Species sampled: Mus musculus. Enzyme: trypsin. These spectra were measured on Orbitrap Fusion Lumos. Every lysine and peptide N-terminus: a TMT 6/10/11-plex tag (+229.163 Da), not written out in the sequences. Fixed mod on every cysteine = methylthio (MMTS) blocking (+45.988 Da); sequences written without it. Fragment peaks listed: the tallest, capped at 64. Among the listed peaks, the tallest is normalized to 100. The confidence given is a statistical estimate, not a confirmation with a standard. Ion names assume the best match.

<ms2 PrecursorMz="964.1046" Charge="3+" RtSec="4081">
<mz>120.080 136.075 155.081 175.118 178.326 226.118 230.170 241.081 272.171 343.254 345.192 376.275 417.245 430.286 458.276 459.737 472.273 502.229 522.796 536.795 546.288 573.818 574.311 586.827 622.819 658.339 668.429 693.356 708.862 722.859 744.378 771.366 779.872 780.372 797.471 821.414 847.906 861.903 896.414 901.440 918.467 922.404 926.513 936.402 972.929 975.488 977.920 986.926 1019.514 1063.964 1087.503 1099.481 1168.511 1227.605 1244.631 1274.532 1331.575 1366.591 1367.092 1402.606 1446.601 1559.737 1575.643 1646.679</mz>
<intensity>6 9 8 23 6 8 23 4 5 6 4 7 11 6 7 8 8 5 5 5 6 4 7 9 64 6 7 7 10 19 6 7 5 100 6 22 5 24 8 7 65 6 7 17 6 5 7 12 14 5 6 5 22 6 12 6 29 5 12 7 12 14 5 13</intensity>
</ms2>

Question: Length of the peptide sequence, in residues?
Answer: 23 residues in total.

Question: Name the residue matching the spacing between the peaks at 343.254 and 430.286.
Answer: Observed 87.032, residue mass 87.032, matched to serine (S).

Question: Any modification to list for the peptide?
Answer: Nope.

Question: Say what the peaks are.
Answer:
mz,ion
780.372,b12(2+)
918.467,y8
622.819,b9(2+)
1331.575,y11
861.903,b13(2+)
175.118,y1
230.170,whole tag
1168.511,y10
821.414,y7
722.859,b11(2+)
936.402,b14(2+)
1559.737,b12
1019.514,y9
1646.679,y14
1446.601,y12
986.926,b15(2+)
1244.631,b9
417.245,y3
136.075,Imm-Y
226.118,internal PGA
459.737,y8(2+)
472.273,b6(2+)
155.081,internal PG
926.513,b6-NH3
693.356,y5
668.429,b4-NH3
901.440,y8-NH3
771.366,b12-H2O(2+)
977.920,b15-H2O(2+)
546.288,y4
658.339,b10(2+)
343.254,b1
1227.605,b9-NH3
120.080,Imm-F
1274.532,y22(2+)
797.471,b5-NH3
430.286,b2
536.795,b7(2+)
502.229,internal PGAFE
1063.964,b17(2+)
1099.481,b18(2+)
1575.643,y13

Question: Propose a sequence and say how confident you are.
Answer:
1) LSVREEEGDAEDYCTPGAFELER - 0.99

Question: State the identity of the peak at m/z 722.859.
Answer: The ion b11(2+) accounts for m/z 722.859: the first 11 residues (LSVREEEGDAE), charge 2+.